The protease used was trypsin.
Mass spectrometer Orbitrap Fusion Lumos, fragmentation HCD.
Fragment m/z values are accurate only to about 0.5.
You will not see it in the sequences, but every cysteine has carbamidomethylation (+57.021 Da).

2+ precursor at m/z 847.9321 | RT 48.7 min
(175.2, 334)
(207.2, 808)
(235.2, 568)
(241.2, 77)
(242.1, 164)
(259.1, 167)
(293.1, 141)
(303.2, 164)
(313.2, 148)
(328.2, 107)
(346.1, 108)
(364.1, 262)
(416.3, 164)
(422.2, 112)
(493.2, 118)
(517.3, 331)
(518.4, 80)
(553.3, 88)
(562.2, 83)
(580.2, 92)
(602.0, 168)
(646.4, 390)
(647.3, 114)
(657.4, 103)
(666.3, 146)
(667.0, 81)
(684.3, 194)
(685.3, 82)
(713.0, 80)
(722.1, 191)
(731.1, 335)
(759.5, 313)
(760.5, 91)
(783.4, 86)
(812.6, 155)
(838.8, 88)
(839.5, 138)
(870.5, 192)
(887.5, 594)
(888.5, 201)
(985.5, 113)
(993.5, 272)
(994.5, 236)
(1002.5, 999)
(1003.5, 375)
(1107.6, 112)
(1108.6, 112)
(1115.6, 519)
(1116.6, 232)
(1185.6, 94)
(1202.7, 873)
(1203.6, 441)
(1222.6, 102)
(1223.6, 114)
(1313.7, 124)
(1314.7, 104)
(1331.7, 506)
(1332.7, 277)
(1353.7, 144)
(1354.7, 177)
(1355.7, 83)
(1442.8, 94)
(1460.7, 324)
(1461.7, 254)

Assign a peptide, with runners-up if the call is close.
AYEESLDQLETLKR [high]

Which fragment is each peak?
1002.5 y8
1202.7 y10
207.2 a2
887.5 y7
235.2 b2
1115.6 y9
1331.7 y11
1203.6 y10 isotope
646.4 y5
1003.5 y8 isotope
731.1 y12++
175.2 y1
517.3 y4
1460.7 y12
759.5 y6
1332.7 y11 isotope
364.1 b3
1461.7 y12 isotope
1116.6 y9 isotope
888.5 y7 isotope
870.5 y7-NH3
722.1 y12-H2O++
602.0 y10++
416.3 y3
303.2 y2
812.6 y13++
666.3 y11++
1313.7 y11-H2O
493.2 b4
647.3 y5 isotope
985.5 y8-NH3
346.1 b3-H2O
657.4 y11-H2O++
1442.8 y12-H2O
1185.6 y10-NH3
580.2 b5
760.5 y6 isotope
838.8 p-H2O++
562.2 b5-H2O
518.4 y4 isotope